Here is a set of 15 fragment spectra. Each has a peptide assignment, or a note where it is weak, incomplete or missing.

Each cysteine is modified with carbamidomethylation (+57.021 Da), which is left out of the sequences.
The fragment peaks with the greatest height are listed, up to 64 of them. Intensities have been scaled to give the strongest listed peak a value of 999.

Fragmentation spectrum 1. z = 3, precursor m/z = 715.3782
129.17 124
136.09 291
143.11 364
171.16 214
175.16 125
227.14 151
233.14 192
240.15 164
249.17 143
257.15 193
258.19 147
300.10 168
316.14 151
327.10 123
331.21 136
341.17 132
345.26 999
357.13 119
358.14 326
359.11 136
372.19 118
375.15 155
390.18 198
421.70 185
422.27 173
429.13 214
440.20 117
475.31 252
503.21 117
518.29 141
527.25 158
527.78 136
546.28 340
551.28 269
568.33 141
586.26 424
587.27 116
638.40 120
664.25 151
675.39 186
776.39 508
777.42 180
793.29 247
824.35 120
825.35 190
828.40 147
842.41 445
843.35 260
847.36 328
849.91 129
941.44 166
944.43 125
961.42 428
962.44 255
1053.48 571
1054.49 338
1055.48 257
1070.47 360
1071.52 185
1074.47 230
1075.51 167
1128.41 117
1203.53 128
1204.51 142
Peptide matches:
1. KQDTIQQVEINATEAGSLAK - secure
Calculated mass: 2143.1121 Da | Mass error: +0.3 ppm | Backbone bonds with an ion: 14 of 19 | Species: Trichodesmium erythraeum | Neutral mass: 2143.113 Da
Interpreted peaks: b_2^2+ (129.17) | b_2 (257.15) | y_3 (331.21) | b_6^2+ (358.14) | b_3 (372.19) | b_7^2+ (421.70) | y_5 (475.31) | y_6 (546.28) | b_5-18 (568.33) | b_5 (586.26) | b_5 isotope (587.27) | y_7 (675.39) | y_8 (776.39) | y_8 isotope (777.42) | b_7-18 (824.35) | b_7-17 (825.35) | b_7 (842.41) | b_7 isotope (843.35) | y_9 (847.36) | b_8 (941.44) | y_18^2+ or y_10-17 (944.43) | y_10 (961.42) | y_10 isotope (962.44) | b_9-17 (1053.48) | b_9-17 isotope (1054.49) | b_9 (1070.47) | b_9 isotope (1071.52) | y_11 (1074.47) | y_11 isotope (1075.51) | y_12 (1203.53)

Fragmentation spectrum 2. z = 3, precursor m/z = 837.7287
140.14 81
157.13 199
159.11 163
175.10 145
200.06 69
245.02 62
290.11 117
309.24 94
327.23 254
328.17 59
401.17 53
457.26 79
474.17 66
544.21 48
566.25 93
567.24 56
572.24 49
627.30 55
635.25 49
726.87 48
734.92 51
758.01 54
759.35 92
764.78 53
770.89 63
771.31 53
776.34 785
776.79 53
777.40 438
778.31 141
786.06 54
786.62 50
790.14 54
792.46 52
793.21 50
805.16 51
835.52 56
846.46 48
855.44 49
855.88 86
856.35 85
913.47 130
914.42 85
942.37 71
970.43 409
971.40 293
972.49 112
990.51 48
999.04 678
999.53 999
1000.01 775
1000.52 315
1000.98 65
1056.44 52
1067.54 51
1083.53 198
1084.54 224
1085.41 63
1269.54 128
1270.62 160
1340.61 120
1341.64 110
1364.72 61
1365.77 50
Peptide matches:
1. VGPM(ox)NN(deam)GDGLAQAWLGHPIFEDR - favoured
2. VGPM(ox)NNGDGLAQ(deam)AWLGHPIFEDR - outside chance
Positional isomers that this scan does not fully resolve.
Species: Trichodesmium erythraeum | Neutral mass: 2510.164 Da
Interpreted peaks for the first candidate: b_2 or y_1-18 (157.13) | Imm-W (159.11) | y_1 (175.10) | y_2 (290.11) | y_7^2+ (457.26) | y_4 (566.25) | y_10^2+ (635.25) | y_12^2+ (734.92) | y_6-17 (759.35) | b_15^2+ (771.31) | y_6 (776.34) | y_15-18^2+ (846.46) | y_15^2+ (855.88) | y_7 (913.47) | y_7 isotope (914.42) | y_8 (970.43) | y_8 isotope (971.40) | y_18^2+ (999.04) | y_19^2+ (1056.44) | y_9 (1083.53) | y_10 (1269.54) | y_11 (1340.61) | y_11 isotope (1341.64)

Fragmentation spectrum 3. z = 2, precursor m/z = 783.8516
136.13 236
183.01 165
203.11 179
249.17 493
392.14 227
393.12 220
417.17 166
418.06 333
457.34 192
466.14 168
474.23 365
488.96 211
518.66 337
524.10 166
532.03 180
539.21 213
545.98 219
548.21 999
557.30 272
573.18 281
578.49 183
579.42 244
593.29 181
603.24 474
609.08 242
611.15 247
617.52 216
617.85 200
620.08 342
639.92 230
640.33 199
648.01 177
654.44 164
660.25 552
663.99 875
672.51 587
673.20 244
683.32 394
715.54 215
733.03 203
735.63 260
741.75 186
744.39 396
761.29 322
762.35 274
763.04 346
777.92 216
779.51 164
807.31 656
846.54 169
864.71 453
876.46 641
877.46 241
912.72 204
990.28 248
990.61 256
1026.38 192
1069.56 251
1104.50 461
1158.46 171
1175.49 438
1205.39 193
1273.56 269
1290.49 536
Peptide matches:
1. IYDANNN(deam)NVMQNR - favoured
2. IYDANNNN(deam)VMQNR - outside chance
Positional isomers that this scan does not fully resolve.
Species: Trichodesmium erythraeum | Neutral mass: 1565.689 Da
Interpreted peaks for the first candidate: Imm-Y (136.13) | a_2 (249.17) | b_3 (392.14) | y_3 (417.17) | y_4 (548.21) | b_6-18 (673.20) | y_6 (761.29) | y_7 (876.46) | y_7 isotope (877.46) | y_8 (990.28) | y_9 (1104.50) | y_10-17 (1158.46) | y_10 (1175.49) | y_11 (1290.49)

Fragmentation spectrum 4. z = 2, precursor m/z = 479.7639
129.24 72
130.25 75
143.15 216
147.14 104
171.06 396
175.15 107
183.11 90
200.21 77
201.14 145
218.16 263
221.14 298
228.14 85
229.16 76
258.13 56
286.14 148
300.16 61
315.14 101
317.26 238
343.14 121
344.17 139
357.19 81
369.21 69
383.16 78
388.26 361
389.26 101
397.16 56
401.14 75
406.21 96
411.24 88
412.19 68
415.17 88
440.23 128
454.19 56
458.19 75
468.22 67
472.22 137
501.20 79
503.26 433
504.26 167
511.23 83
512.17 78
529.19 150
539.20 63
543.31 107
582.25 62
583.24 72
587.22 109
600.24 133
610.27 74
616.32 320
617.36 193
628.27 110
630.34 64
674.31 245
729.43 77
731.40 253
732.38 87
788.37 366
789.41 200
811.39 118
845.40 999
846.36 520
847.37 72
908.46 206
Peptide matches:
1. LGGN(deam)LDAVAK - secure
Calculated mass: 957.5131 Da | Mass error: +0.1 ppm | Backbone bonds with an ion: 9 of 9 | Species: Trichodesmium erythraeum | Neutral mass: 957.513 Da
Interpreted peaks: a_2 (143.15) | y_1 (147.14) | b_2 (171.06) | y_2-17 (201.14) | y_2 (218.16) | b_3 (228.14) | y_3-17 (300.16) | a_4 (315.14) | y_3 (317.26) | b_4 (343.14) | y_4 (388.26) | y_4 isotope (389.26) | y_5 (503.26) | y_5 isotope (504.26) | y_6 (616.32) | y_7 (731.40) | y_7 isotope (732.38) | y_8 (788.37) | y_8 isotope (789.41) | y_9 (845.40) | y_9 isotope (846.36)

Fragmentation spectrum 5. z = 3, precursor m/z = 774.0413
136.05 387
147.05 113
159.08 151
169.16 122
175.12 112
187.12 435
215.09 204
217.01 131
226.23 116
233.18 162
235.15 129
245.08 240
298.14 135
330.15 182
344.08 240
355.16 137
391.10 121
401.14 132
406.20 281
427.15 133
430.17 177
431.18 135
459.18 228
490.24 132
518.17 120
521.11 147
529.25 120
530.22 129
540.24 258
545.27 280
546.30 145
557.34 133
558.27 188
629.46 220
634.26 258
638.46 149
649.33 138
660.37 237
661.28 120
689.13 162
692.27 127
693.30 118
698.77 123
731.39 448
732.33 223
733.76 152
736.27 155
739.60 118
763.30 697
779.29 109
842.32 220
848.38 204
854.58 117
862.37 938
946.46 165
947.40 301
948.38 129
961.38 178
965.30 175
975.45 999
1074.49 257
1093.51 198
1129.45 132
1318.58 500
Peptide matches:
1. EGSYVDKWYVFSQAN(deam)GEVLK - probable
Calculated mass: 2319.1059 Da | Mass error: -1.7 ppm | Backbone bonds with an ion: 9 of 19 | Species: Trichodesmium erythraeum | Neutral mass: 2319.102 Da
Interpreted peaks: Imm-Y (136.05) | y_1 (147.05) | Imm-W (159.08) | b_2 (187.12) | b_5-18 (518.17) | y_5 (545.27) | y_6 (660.37) | y_6 isotope (661.28) | y_7 (731.39) | y_7 isotope (732.33) | b_7 (779.29) | y_9 (946.46) | b_8-18 (947.40) | b_8 (965.30) | y_10 (1093.51)

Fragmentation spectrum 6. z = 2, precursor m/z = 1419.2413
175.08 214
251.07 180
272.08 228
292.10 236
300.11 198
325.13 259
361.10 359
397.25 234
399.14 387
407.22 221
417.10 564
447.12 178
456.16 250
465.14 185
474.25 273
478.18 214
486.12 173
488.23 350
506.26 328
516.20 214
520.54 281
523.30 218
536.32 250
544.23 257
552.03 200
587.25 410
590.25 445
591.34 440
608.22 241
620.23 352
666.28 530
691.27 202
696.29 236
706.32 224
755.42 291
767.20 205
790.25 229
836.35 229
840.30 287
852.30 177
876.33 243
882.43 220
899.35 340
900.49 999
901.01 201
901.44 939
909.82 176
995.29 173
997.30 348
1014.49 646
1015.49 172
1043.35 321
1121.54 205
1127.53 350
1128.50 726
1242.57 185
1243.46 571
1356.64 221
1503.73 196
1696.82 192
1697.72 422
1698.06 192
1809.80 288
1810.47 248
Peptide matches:
1. VSFTVAMYQLGGQVIDLNPNVTQVSR at M+1 - probable
Calculated mass: 2835.4589 Da | Backbone bonds with an ion: 10 of 25 | Species: Trichodesmium erythraeum | Neutral mass: 2836.468 Da (M+1 peak)
Interpreted peaks: y_1 (175.08) | y_3 (361.10) | a_4 (407.22) | b_4-18 (417.10) | a_5 (506.26) | b_5-18 (516.20) | b_6-18 (587.25) | y_5 (590.25) | y_8-18 (882.43) | b_8 (899.35) | y_8 (900.49) | y_9 (1014.49) | y_9 isotope (1015.49) | y_10 (1127.53) | y_11 (1242.57) | y_16 (1696.82) | y_17 (1809.80)

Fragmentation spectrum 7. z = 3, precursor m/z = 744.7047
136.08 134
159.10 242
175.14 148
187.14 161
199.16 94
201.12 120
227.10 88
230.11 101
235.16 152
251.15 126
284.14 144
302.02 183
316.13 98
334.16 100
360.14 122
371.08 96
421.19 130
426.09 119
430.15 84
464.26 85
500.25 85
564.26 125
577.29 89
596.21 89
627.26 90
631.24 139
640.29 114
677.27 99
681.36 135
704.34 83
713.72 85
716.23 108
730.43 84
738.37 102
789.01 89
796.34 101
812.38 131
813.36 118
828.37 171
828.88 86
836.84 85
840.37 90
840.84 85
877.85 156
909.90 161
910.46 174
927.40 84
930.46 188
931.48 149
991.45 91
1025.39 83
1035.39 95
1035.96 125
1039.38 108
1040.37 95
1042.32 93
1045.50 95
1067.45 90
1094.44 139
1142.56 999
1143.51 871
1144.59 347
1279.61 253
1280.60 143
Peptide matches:
1. VSDLYDM(ox)IHPN(deam)SLNNLTIR - probable
Calculated mass: 2231.0892 Da | Mass error: +1.4 ppm | Backbone bonds with an ion: 12 of 18 | Species: Trichodesmium erythraeum | Neutral mass: 2231.092 Da
Interpreted peaks: Imm-Y (136.08) | a_2 (159.10) | y_1 (175.14) | b_2 (187.14) | b_3-18 (284.14) | b_3 (302.02) | y_11^2+ (640.29) | y_6 (730.43) | y_14^2+ (828.37) | b_7 (840.37) | y_15^2+ (909.90) | y_8 (930.46) | y_9 (1045.50) | y_18^2+ (1067.45) | y_10 (1142.56) | y_10 isotope (1143.51) | y_11 (1279.61) | y_11 isotope (1280.60)

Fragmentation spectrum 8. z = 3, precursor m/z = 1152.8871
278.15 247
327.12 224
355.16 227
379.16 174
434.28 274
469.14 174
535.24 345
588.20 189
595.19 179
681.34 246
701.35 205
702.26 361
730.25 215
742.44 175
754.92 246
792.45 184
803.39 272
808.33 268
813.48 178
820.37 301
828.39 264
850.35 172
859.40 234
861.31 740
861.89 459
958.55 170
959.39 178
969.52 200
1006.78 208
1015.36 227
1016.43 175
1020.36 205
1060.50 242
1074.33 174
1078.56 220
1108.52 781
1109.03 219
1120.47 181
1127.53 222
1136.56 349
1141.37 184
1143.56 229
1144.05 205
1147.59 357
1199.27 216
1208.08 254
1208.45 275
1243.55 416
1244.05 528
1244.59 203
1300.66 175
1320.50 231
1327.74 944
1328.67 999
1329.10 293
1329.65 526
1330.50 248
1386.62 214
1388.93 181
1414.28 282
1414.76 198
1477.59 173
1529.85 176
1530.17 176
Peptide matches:
1. VGPM(ox)NNGDGLAQAWLGHPIFEDRDGEELFVR at M+1 - favoured
2. VGPM(ox)NN(deam)GDGLAQAWLGHPIFEDRDGEELFVR - outside chance
3. VGPM(ox)NNGDGLAQ(deam)AWLGHPIFEDRDGEELFVR - outside chance
A deamidated peptide is hard to tell from a heavier isotope of the unmodified one.
Species: Trichodesmium erythraeum | Neutral mass: 3455.639 Da (M+1 peak)
Interpreted peaks for the first candidate: y_6 (792.45) | y_14^2+ (861.89) | y_16^2+ (958.55) | y_17^2+ (1015.36) | y_18^2+ (1108.52) | y_9 (1120.47) | y_19^2+ (1143.56) | y_20^2+ (1208.08) | y_21^2+ (1243.55) | y_23^2+ (1328.67) | y_25^2+ (1414.28)

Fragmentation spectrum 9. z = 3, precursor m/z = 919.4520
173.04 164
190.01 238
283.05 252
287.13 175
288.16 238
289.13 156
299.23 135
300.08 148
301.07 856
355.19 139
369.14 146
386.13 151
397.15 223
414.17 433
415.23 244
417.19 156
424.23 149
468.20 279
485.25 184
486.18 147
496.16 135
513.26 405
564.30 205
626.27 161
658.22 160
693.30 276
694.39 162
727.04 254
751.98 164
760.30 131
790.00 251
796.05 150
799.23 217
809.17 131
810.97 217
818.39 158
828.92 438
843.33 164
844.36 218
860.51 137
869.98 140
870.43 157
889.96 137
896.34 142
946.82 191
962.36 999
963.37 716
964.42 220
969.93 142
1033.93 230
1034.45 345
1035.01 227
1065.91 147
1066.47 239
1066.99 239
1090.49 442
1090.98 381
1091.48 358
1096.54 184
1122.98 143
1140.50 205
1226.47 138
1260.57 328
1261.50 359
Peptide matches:
1. N(deam)GQIVIGATYTETM(ox)GLKPGDEFEIR - probable
Calculated mass: 2755.3375 Da | Mass error: -1.2 ppm | Backbone bonds with an ion: 13 of 24 | Species: Trichodesmium erythraeum | Neutral mass: 2755.334 Da
Interpreted peaks: b_2 (173.04) | b_3-18 (283.05) | y_2 (288.16) | b_3 (301.07) | a_4 (386.13) | b_4-17 (397.15) | b_4 (414.17) | y_3 (417.19) | a_5 (485.25) | b_5-17 (496.16) | b_5 (513.26) | y_4 (564.30) | b_6 (626.27) | y_5 (693.30) | y_5 isotope (694.39) | y_15^2+ (869.98) | y_8 (962.36) | y_8 isotope (963.37) | y_19^2+ (1066.47) | y_9 (1090.49) | y_20^2+ (1122.98) | y_11 (1260.57)

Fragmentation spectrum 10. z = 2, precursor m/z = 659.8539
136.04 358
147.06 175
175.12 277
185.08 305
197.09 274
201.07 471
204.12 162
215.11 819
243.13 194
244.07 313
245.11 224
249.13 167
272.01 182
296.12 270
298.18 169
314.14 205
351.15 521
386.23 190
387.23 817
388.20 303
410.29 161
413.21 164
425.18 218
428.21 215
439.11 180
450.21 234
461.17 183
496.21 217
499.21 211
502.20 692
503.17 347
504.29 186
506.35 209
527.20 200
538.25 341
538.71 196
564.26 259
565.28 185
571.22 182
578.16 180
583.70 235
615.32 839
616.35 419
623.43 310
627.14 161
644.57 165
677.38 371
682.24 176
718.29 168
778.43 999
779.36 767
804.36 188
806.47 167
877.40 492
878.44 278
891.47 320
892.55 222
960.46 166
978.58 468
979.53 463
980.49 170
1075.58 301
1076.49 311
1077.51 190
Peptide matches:
1. AGDPSLYLN(deam)LVR - secure
Calculated mass: 1317.6929 Da | Mass error: +0.3 ppm | Backbone bonds with an ion: 8 of 11 | Species: Trichodesmium erythraeum | Neutral mass: 1317.693 Da
Interpreted peaks: Imm-Y (136.04) | y_1 (175.12) | b_3 (244.07) | y_3 (387.23) | y_3 isotope (388.20) | b_5 (428.21) | y_4 (502.20) | y_9^2+ (538.25) | y_5 (615.32) | y_5 isotope (616.35) | y_6 (778.43) | y_7 (891.47) | y_7 isotope (892.55) | y_8 (978.58) | y_9 (1075.58)

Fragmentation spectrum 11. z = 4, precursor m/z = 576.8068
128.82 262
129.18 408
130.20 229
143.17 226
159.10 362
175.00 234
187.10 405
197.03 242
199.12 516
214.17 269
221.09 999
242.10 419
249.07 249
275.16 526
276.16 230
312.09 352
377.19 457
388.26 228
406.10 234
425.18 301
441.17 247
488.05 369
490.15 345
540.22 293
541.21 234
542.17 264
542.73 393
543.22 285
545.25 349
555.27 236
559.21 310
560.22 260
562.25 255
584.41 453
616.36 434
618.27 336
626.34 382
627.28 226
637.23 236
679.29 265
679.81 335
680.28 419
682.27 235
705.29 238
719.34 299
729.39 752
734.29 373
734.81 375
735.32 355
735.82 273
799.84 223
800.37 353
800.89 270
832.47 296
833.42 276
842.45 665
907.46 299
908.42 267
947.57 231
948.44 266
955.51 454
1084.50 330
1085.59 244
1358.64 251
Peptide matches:
1. TFQISQLQSWHDLTTEIKK at M+1 - secure
Calculated mass: 2302.1957 Da | Backbone bonds with an ion: 12 of 18 | Species: Trichodesmium erythraeum | Neutral mass: 2303.198 Da (M+1 peak)
Interpreted peaks: Imm-W (159.10) | a_2 (221.09) | b_2 (249.07) | y_2 (275.16) | b_3 (377.19) | y_3 (388.26) | b_4 (490.15) | y_9^2+ (542.73) | b_5-18 (559.21) | y_5 (618.27) | y_11^2+ (679.81) | b_6 (705.29) | y_6 (719.34) | y_13^2+ (799.84) | y_7 (832.47) | y_15^2+ (907.46) | y_8 (947.57) | y_9 (1084.50) | y_9 isotope (1085.59)

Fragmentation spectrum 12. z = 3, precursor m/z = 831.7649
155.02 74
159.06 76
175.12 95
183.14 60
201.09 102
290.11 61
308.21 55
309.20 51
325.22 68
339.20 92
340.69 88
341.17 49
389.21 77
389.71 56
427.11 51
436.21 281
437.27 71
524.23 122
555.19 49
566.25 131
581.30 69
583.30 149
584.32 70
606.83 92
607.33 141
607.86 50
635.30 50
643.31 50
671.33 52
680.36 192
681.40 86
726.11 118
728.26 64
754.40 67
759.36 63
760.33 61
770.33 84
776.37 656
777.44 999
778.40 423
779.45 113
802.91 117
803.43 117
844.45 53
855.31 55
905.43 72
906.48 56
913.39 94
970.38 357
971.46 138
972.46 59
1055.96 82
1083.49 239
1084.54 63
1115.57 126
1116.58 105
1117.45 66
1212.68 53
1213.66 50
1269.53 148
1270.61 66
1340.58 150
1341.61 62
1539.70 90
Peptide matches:
1. YDFQGPPSLEFPPLQPPPPITR - probable
Calculated mass: 2492.2740 Da | Mass error: -0.5 ppm | Backbone bonds with an ion: 9 of 21 | Species: Trichodesmium erythraeum | Neutral mass: 2492.273 Da
Interpreted peaks: y_1 (175.12) | y_6^2+ (340.69) | y_3 (389.21) | y_5-17 (566.25) | y_5 (583.30) | y_5 isotope (584.32) | y_11^2+ (607.33) | y_12-18^2+ (671.33) | y_6 (680.36) | y_6 isotope (681.40) | y_7-18 (759.36) | y_7 (777.44) | y_7 isotope (778.40) | y_8 (905.43) | y_18^2+ (970.38) | y_10 (1115.57) | y_10 isotope (1116.58) | y_11 (1212.68) | y_11 isotope (1213.66)

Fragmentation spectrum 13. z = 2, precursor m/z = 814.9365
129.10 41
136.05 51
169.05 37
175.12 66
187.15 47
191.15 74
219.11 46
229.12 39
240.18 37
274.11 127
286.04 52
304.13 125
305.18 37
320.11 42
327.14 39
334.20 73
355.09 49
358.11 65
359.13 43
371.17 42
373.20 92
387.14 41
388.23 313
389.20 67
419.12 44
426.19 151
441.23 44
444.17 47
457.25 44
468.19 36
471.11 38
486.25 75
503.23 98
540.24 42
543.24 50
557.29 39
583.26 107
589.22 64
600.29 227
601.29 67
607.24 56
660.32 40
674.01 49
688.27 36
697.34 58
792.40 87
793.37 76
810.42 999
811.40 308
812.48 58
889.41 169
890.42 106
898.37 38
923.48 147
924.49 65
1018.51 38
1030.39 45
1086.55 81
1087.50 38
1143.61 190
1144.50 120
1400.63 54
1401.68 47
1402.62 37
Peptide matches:
1. VSADLGYIPLPN(deam)NVR - uncertain
2. VSADLGYIPLPNN(deam)VR - uncertain
Positional isomers that this scan does not fully resolve.
Species: Trichodesmium erythraeum | Neutral mass: 1627.858 Da
Interpreted peaks for the first candidate: Imm-Y (136.05) | b_2-18 (169.05) | y_1 (175.12) | b_2 (187.15) | b_3-18 (240.18) | y_2 (274.11) | b_4-18 (355.09) | y_3-17 (371.17) | b_4 (373.20) | y_3 (388.23) | y_3 isotope (389.20) | b_5-18 (468.19) | y_4 (503.23) | b_6 (543.24) | y_5-17 (583.26) | y_5 (600.29) | y_5 isotope (601.29) | b_7-18 (688.27) | y_7-18 (792.40) | y_7 (810.42) | y_7 isotope (811.40) | b_9-18 (898.37) | y_8 (923.48) | y_8 isotope (924.49) | y_9 (1086.55) | y_9 isotope (1087.50) | y_10 (1143.61) | y_10 isotope (1144.50)

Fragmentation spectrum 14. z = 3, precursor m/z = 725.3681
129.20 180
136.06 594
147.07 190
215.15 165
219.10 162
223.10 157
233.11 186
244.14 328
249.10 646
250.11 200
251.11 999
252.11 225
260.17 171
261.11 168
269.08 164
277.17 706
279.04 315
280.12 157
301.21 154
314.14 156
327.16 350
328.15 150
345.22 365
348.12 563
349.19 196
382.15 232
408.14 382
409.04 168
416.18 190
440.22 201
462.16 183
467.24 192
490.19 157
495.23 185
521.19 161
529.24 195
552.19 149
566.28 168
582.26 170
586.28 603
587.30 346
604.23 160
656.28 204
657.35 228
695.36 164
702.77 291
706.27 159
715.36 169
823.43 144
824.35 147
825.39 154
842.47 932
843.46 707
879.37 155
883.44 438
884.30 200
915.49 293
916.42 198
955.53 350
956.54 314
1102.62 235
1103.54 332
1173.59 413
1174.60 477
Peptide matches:
1. DYELVIMHTSTPSLPNDIK at M+1 - secure
Calculated mass: 2172.0773 Da | Backbone bonds with an ion: 8 of 18 | Species: Trichodesmium erythraeum | Neutral mass: 2173.082 Da (M+1 peak)
Interpreted peaks: Imm-Y (136.06) | y_1 (147.07) | a_2 (251.11) | y_2 (260.17) | b_2 (279.04) | b_3 (408.14) | b_4 (521.19) | b_9^2+ (552.19) | y_5 (586.28) | b_6-18 (715.36) | y_8 (883.44) | y_8 isotope (884.30) | b_9 (1102.62)

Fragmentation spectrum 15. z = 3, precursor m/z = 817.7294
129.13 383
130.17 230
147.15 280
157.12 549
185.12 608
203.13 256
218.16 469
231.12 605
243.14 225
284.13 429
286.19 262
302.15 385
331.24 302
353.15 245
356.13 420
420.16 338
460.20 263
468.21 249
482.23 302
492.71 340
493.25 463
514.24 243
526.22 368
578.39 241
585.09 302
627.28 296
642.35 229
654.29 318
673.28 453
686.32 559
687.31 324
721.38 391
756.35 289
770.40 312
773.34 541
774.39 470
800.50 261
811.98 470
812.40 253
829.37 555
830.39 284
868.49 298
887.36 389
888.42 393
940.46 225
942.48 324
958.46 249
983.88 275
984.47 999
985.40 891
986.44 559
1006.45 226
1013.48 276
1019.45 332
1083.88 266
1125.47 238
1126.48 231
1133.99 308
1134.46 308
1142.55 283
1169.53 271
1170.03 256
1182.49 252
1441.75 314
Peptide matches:
1. IATEATELEIESGTPNSPEEIAK + a sodium ion in place of a proton (+21.982 Da) (site open) - probable
Species: Trichodesmium erythraeum | Neutral mass: 2450.166 Da
Interpreted peaks: y_1-18 (129.13) | y_1 (147.15) | a_2 (157.12) | b_2 (185.12) | y_2 (218.16) | b_3 (286.19) | y_3 (331.24) | y_4 (460.20) | b_5-18 (468.21) | y_9^2+ (492.71) | y_6 (686.32) | y_6 isotope (687.31) | y_7-17 (756.35) | y_7 (773.34) | b_8 (829.37) | b_8 isotope (830.39) | y_16^2+ (868.49) | y_8 (887.36) | b_9-18 (940.46) | b_9 (958.46) | y_18^2+ (983.88) | y_9 (984.47) | y_19^2+ (1019.45) | y_20^2+ (1083.88) | y_21^2+ (1133.99) | y_11 (1142.55) | y_22^2+ (1169.53)

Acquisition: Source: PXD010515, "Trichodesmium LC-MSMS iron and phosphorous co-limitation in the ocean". The biological source of the sample is Trichodesmium erythraeum IMS101. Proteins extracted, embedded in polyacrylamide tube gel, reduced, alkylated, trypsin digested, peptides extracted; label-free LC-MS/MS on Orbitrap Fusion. Sample conditions: strain: IMS101. The digest was prepared with trypsin. Recorded on Orbitrap Fusion. The fragment scans are low resolution (about ±0.5 m/z).